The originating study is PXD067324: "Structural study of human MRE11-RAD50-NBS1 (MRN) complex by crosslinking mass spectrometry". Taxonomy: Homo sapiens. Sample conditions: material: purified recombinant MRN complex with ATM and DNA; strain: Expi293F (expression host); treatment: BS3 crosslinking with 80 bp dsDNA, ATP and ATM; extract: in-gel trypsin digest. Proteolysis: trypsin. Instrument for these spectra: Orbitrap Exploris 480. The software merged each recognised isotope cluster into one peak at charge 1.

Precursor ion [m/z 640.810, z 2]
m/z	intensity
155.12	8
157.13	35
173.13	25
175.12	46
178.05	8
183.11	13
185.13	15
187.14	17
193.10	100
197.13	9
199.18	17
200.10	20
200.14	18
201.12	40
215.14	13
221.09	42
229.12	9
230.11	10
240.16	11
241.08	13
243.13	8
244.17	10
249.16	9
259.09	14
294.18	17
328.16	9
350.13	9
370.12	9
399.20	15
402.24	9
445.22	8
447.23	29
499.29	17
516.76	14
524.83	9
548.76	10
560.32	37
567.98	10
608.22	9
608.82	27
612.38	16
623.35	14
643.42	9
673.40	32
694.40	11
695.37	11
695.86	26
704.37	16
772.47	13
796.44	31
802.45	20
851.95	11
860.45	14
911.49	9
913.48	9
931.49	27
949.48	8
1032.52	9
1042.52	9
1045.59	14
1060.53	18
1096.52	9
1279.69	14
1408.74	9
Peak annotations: 193.10 a2, 221.09 b2, 560.32 y4, 673.40 y5, 447.23 y3, 931.49 y7, 802.45 y6, 1060.53 y8, 294.18 y2, 913.48 y7-H2O, 350.13 b3, 1042.52 y8-H2O, 608.22 b5
Best match: GYEEEIIH(ox)FK, probability 0.90
Elemental formula: C59H85N13O19 | Calculated monoisotopic mass: 1279.6085 Da | Matched intensity: 32% | From protein: DNA repair protein RAD50 (RAD50, Q92878) | Residues: 1080-1089 | Organism: Homo sapiens | Neutral mass: 1279.605 Da